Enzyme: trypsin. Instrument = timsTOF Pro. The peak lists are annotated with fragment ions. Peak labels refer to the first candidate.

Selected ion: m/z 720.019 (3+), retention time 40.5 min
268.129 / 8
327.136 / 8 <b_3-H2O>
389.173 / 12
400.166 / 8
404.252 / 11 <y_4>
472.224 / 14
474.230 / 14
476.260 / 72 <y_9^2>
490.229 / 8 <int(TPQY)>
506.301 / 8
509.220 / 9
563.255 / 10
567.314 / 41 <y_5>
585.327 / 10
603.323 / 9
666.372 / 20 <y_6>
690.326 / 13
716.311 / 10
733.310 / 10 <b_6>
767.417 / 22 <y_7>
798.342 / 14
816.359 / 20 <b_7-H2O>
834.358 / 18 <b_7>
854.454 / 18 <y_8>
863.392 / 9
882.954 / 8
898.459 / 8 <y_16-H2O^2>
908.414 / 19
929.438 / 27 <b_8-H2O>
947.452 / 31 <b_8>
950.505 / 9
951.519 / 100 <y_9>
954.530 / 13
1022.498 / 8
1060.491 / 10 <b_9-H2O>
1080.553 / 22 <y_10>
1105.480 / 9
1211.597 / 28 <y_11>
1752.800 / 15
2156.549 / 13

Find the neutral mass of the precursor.
It comes to 2157.035 Da, via (m/z − 1.00728) × 3.

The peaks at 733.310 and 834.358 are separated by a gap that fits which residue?
The observed gap, 101.048, agrees with the residue mass of threonine (T), 101.048.

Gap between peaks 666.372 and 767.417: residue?
The residue mass of threonine (T) is 101.048, which matches the gap of 101.045.

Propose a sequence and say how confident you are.
ENTPQYTIMEPSTVYGISK
Estimated confidence: firm
Not ruled out: n/a

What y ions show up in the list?
y4, y5, y6, y7, y8, y9, y10 and y11.

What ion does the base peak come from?
The identity of the m/z 951.519 peak is y_9: the last 9 residues (PSTVYGISK), charge 1+.

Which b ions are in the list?
b6, b7 and b8.